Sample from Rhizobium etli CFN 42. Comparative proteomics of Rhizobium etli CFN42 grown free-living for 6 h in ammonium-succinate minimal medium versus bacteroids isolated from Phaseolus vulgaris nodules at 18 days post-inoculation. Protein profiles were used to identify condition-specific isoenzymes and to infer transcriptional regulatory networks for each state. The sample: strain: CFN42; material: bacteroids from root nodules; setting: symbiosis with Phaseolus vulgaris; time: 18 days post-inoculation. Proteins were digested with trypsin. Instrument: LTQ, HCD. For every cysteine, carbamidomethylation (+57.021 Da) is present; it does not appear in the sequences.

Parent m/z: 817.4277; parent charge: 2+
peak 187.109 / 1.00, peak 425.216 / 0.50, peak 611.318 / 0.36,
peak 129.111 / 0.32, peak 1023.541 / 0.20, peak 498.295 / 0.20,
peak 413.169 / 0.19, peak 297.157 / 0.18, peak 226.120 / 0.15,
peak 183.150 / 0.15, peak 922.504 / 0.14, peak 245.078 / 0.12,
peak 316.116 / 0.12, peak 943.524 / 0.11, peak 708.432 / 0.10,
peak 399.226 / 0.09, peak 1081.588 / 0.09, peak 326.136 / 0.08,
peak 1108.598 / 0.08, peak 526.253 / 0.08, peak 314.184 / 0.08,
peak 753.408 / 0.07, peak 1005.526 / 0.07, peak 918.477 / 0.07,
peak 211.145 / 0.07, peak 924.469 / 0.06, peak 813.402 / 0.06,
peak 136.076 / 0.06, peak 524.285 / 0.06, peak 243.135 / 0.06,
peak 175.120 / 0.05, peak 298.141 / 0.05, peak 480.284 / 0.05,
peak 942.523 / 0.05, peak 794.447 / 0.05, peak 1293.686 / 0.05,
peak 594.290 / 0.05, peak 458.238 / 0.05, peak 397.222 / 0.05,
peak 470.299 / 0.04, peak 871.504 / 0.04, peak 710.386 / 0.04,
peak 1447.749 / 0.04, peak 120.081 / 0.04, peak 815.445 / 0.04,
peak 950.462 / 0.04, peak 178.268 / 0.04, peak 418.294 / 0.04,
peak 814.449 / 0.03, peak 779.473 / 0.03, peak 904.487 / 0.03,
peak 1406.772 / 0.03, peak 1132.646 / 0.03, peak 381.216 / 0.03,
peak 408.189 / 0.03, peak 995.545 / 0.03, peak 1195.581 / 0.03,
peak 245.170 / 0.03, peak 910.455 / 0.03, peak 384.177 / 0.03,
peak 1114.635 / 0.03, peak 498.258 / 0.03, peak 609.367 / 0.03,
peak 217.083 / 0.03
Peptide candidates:
1) DEAPIPTSLVPQAQPA, 0.90
Molecular formula: C72H116N18O25; Error: +3.0 ppm; Bond coverage: 7 of 15; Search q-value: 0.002; Protein: cytochrome-c oxidase (RHE_PD00296, Q8KLH7); Protein positions: 524-539; Protein's organism: Rhizobium etli; Measured neutral mass: 1632.841 Da; Residues the ladder does not order: D1-E2, P6-L9, P11-Q14, P15-A16
Peak identities:
y2	187.109
y6	611.318
y7	710.386
y11	1108.598
b2	245.078
b3	316.116
b4	413.169
b5	526.253
b9	924.469
b10	1023.541
b14	1447.749
y3-H2O	297.157
y3-NH3	298.141
y6-NH3	594.290
b10-H2O	1005.526
a2	217.083
a5	498.258
a10	995.545
int PI-CO	183.150
int PI	211.145
int PQ	226.120
int IPTS	399.226
int PQAQ	425.216
int PTSLV	498.295
int PIPTSL	609.367